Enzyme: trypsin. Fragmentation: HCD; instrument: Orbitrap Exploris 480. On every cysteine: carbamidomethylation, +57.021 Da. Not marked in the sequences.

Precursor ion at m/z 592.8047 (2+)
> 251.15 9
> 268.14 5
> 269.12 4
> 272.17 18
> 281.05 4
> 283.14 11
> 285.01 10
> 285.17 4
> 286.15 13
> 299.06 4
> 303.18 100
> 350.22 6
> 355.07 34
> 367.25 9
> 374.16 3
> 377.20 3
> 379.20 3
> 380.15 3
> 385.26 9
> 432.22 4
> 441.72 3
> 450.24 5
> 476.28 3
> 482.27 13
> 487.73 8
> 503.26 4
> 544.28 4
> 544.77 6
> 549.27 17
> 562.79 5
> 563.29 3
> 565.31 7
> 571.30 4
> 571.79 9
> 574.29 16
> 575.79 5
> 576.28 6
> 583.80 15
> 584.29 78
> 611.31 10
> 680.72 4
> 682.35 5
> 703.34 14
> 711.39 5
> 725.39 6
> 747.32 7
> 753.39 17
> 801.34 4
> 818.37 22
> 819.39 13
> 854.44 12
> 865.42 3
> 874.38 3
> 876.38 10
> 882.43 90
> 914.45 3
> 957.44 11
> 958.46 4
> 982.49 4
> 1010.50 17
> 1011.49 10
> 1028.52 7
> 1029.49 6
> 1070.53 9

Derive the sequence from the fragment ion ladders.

The precursor's neutral mass is 1183.595 Da, given m/z 592.8047 and charge 2+.

The y ions, taken from the C-terminus, build up from water plus a proton (19.018):
y2 303.18: +284.16 = perhaps Q + R (order unknown)
y3 432.22: +129.04 = E
y4 503.26: +71.04 = A
y5 574.29: +71.03 = A
y6 703.34: +129.05 = E
y7 818.37: +115.03 = D
Beyond the last y ion, up to the whole peptide (MH+): 366.23 = a stretch of undetermined residues

Take a proton (1.007) as the start and read the b series from the N-terminus:
b ion 367.25: +366.24 = a stretch of undetermined residues
b ion 482.27: +115.02 = D
b ion 611.31: +129.04 = E
b ion 682.35: +71.04 = A
b ion 753.39: +71.04 = A
b ion 882.43: +129.04 = E
b ion 1010.50: +128.07 = Q
Difference between MH+ less water and the last b ion: 156.09 = R

These singly charged ions give only part of the sequence: [366.24 Da]DEAAEQR.

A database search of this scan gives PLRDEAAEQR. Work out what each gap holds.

366.24 Da is PLR, whose residues add up to 366.238.
Calculated mass 1183.595 Da; observed 1183.595 Da.

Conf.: 99%
Identified fragments:
285.17  y2-H2O
286.15  y2-NH3
303.18  y2
350.22  b3-NH3
367.25  b3
377.20  b7 2+
432.22  y3
441.72  b8 2+
482.27  b4
487.73  y8 2+
503.26  y4
544.28  y9 2+
574.29  y5
583.80  parent-H2O 2+
584.29  parent-NH3 2+
611.31  b5
682.35  b6
703.34  y6
725.39  a7
753.39  b7
801.34  y7-NH3
818.37  y7
854.44  a8
865.42  b8-NH3
882.43  b8
957.44  y8-NH3
1010.50  b9
1070.53  y9-NH3